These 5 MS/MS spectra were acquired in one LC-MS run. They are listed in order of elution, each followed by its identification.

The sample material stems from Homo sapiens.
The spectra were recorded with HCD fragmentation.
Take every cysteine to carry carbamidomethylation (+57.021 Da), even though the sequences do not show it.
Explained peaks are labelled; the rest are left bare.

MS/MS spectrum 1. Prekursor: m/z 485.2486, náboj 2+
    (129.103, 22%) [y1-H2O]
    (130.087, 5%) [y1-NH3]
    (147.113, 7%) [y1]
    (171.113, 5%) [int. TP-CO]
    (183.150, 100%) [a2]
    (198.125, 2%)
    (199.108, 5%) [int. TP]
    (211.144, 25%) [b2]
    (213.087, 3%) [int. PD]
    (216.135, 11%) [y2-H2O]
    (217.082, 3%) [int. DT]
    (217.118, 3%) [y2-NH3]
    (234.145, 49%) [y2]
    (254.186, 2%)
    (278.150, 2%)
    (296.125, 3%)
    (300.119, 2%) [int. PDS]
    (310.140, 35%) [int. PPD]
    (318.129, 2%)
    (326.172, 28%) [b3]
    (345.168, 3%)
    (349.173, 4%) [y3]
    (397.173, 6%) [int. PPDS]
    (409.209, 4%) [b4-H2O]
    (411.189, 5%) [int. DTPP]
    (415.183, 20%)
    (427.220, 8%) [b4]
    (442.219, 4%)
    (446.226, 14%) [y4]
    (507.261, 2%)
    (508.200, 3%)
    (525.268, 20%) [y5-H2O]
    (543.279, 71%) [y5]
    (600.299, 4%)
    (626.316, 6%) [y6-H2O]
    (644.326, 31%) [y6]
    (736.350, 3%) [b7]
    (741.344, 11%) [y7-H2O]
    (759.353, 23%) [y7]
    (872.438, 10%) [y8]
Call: PLDTPPDSK (0.99)

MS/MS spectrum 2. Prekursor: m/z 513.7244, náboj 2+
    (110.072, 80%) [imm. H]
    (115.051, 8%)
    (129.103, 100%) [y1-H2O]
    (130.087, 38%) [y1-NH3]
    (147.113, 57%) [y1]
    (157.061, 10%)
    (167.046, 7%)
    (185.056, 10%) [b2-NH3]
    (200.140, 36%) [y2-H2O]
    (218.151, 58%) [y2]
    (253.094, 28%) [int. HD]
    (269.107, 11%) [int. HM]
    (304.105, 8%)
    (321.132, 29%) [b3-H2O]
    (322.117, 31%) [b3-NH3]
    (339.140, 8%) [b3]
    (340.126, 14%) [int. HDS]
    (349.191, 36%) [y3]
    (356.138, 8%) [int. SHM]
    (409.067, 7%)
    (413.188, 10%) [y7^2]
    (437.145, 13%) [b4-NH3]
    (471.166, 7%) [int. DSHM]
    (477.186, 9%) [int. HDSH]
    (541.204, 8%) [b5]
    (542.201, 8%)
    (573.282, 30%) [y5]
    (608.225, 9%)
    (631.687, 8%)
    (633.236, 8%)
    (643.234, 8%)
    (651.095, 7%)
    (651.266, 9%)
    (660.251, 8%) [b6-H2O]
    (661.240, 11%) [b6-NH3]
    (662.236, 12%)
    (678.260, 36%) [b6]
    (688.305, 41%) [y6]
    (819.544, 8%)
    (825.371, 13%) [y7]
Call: SNHDSHMAK (0.99)

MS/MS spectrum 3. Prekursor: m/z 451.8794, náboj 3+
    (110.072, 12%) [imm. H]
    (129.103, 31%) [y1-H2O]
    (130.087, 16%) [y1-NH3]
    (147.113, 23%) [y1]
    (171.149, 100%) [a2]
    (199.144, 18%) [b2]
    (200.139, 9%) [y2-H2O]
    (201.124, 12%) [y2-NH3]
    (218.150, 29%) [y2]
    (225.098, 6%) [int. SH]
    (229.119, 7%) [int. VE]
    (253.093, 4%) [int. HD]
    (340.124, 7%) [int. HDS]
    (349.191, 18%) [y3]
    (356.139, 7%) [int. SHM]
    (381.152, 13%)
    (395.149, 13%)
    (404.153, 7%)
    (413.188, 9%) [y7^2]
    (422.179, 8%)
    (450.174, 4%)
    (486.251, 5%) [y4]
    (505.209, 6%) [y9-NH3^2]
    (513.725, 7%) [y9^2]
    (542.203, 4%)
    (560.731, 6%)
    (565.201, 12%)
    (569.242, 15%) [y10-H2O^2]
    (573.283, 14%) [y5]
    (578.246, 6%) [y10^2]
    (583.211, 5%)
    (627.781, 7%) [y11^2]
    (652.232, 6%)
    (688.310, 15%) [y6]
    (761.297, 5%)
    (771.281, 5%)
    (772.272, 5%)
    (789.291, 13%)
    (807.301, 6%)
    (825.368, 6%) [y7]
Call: VVESNHDSHMAK (0.99)

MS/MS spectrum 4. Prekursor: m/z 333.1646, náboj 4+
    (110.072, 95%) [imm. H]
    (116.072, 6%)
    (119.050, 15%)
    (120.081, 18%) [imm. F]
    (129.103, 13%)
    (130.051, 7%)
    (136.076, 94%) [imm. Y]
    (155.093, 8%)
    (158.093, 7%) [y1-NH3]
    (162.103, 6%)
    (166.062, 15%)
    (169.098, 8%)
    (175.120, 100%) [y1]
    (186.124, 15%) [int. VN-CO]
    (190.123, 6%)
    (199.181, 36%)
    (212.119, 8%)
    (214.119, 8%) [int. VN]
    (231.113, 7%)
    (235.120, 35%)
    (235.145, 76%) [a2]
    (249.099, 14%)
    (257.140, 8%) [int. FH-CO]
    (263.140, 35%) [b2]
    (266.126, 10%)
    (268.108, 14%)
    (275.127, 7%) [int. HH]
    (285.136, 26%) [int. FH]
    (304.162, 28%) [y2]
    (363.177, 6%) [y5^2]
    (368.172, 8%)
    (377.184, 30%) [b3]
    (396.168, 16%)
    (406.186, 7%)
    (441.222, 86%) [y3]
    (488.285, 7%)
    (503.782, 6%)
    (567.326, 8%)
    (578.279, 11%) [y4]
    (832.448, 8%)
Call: YVNVEFHHER (0.99)

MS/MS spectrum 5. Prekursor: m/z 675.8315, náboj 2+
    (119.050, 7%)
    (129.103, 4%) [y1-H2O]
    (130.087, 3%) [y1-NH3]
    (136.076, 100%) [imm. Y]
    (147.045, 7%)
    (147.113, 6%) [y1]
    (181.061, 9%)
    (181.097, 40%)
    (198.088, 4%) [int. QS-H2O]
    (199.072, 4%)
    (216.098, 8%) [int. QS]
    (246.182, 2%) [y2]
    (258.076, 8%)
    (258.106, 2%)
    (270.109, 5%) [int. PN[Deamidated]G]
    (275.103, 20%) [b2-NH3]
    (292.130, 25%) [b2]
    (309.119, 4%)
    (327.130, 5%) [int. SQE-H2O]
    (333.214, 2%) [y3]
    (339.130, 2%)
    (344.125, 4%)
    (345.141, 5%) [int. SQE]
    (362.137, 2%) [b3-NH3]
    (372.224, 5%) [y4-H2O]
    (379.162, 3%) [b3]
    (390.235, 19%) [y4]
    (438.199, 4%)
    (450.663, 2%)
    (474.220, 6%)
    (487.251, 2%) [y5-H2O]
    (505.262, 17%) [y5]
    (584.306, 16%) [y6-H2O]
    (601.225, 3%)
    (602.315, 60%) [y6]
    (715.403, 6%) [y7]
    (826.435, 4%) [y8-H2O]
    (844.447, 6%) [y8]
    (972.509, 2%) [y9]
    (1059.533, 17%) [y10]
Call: YQSQELPN[Deamidated]GSVK (0.99)